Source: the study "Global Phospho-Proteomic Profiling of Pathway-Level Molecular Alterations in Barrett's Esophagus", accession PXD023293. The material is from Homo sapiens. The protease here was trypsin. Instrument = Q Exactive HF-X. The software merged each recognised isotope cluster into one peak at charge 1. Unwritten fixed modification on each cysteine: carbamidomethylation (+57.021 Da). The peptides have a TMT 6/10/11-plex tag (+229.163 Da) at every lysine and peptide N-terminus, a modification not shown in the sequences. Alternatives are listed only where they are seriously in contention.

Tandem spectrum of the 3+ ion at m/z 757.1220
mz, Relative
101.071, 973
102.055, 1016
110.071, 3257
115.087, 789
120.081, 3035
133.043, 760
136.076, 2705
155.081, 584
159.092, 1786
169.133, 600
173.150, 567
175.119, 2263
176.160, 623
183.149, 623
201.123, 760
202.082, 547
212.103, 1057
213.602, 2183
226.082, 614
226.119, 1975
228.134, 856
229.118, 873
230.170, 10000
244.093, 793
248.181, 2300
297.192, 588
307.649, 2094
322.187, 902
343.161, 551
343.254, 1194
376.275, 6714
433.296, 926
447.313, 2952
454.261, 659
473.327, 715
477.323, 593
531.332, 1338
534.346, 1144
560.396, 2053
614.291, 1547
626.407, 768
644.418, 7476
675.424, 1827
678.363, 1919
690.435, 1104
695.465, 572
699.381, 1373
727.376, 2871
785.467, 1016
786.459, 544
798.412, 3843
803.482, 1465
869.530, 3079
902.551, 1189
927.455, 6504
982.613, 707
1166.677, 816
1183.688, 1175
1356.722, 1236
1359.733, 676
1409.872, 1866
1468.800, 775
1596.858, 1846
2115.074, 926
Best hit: ISTLPQLNSALVQDLAK [near certain, 99%]
Calculated mass: 2268.3459 Da | Mass error: -0.8 ppm | Organism: Homo sapiens | Order taken from the database: S2-T3, P5-Q6, N8-S9, A10-L11
Matched peaks: imm(Q) at 101.07, intact tag at 230.17, int VQD at 343.16, b1 at 343.25, y1 at 376.28, y2 at 447.31, b3 at 531.33, y3 at 560.40, b4-H2O at 626.41, b4 at 644.42, y4 at 675.42, y5-H2O at 785.47, y5-NH3 at 786.46, y5 at 803.48, b6 at 869.53, y6 at 902.55, b7 at 982.61, b9 at 1183.69